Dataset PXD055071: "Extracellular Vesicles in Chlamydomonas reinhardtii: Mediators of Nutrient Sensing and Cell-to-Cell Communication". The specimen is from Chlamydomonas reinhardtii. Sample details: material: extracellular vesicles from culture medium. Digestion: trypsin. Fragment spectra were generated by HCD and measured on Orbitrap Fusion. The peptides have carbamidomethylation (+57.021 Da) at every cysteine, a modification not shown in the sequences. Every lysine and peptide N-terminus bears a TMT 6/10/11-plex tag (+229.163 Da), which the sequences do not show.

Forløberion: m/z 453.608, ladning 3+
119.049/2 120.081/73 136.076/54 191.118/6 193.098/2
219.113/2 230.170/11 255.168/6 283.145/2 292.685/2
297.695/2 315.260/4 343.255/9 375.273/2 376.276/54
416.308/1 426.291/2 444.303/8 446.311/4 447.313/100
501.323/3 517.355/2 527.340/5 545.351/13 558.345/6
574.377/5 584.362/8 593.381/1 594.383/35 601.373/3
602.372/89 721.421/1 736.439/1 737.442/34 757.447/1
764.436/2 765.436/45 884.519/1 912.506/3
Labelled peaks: y1 +K (376.276), y2 +A (447.313), y3 +F (594.383), y3²⁺ (297.695), y4 +Y (757.447), b1 +L (343.255), b2 +T (444.303), b3 +T (545.351), b4 +G (602.372), b5 +Y (765.436), b6 +F (912.506), b2-H2O (426.291), b3-H2O (527.340), b4-H2O (584.362), a1 (315.260), a2 (416.308), a3 (517.355), a4 (574.377), a5 (737.442), internal-FA-CO (191.118), internal-FA (219.113), immonium F (120.081), immonium Y (136.076), cleaved tag (230.170)
Best candidate: LTTGYFAK 99%
Mods: only the fixed ones | Explained intensity: 94% | Bond coverage: 7 of 7 | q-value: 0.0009 | Protein's organism: Chlamydomonas reinhardtii | Precursor neutral mass: 1357.802 Da